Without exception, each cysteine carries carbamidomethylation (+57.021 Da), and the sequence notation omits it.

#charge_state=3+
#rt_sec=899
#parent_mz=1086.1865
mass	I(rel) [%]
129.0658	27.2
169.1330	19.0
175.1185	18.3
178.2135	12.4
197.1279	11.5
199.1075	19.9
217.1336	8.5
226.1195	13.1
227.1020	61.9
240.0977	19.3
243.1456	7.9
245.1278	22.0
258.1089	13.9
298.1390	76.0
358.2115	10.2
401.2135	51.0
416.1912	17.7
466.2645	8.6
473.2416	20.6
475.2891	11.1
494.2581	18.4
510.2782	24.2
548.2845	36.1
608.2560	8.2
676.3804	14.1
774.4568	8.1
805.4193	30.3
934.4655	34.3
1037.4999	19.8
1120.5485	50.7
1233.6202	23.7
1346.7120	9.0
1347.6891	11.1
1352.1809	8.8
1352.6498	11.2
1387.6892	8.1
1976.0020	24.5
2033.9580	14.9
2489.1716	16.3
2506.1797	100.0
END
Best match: EQPEAPVPFLDSNQENDLLWEEKFPER, 90%
Theoretical neutral mass: 3255.5360 Da
Matched intensity: 77%
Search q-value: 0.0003
Measured neutral mass: 3255.538 Da
Order not fixed by the main ion series: E1-Q2, P3-V7, P8-D11, S12-D17, P25-E26
Peaks accounted for: internal PV-CO at 169.1330 | y1 at 175.1185 | internal PV at 197.1279 | internal PE-CO at 199.1075 | internal PF-CO at 217.1336 | internal QP at 226.1195 | internal PE at 227.1020 | b2-H2O at 240.0977 | internal PF at 245.1278 | b2 at 258.1089 | internal PEA at 298.1390 | internal PFL at 358.2115 | y3 at 401.2135 | internal PFLD at 473.2416 | internal PEAPV at 494.2581 | y4 at 548.2845 | y5 at 676.3804 | y6 at 805.4193 | y7 at 934.4655 | y8 at 1120.5485 | y9 at 1233.6202 | y10 at 1346.7120 | y16 at 2033.9580 | y20-NH3 at 2489.1716 | y20 at 2506.1797

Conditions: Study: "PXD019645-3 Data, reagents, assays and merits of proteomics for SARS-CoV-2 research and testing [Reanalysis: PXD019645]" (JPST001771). The study provides deep proteomes of cell line models used in SARS-CoV-2 research (Calu-3, Caco-2, ACE2-transfected A549, Vero E6) and follows proteome changes upon SARS-CoV-2 infection of Vero E6 cells. It also builds spectral libraries for DIA and PRM assays of viral proteins. The protein sample was treated with trypsin for digestion. Measurements were performed with Orbitrap Fusion Lumos as the instrument.